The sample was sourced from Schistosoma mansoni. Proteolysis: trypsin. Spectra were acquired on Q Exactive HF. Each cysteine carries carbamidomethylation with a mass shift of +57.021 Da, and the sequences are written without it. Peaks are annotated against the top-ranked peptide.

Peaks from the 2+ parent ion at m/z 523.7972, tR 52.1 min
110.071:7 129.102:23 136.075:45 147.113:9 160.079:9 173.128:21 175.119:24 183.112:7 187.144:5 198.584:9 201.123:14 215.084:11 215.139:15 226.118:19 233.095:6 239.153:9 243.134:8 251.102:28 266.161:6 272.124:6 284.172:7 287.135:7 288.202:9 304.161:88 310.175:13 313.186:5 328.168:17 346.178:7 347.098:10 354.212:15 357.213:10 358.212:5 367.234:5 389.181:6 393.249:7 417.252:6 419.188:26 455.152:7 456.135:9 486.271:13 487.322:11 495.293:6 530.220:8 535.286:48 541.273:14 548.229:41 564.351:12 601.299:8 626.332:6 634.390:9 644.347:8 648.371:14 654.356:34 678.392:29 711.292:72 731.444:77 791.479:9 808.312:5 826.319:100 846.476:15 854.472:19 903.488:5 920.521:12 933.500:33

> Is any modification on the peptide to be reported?
No.

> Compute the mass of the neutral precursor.
(m/z − 1.00728) × 2 = 1045.580 Da.

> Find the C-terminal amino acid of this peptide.
Lysine, K.

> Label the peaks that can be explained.
147.11 y1, 487.32 y4, 634.39 y5, 731.44 y6, 846.48 y7, 933.50 y8, 201.12 b2, 129.10 y1-H2O, 357.21 y3-NH3, 183.11 b2-H2O, 173.13 a2

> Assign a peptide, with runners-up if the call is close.
ISDPFLQVK
Reliability: confident, 99%
Likely co-fragmented peptide: KGPAPLNLEIPQYK (3+, m/z 523.30): 310.18 y2, 354.21 b4, 535.29 y4, 564.35 b6, 648.37 y5, 678.39 b7, 791.48 b8, 920.52 b9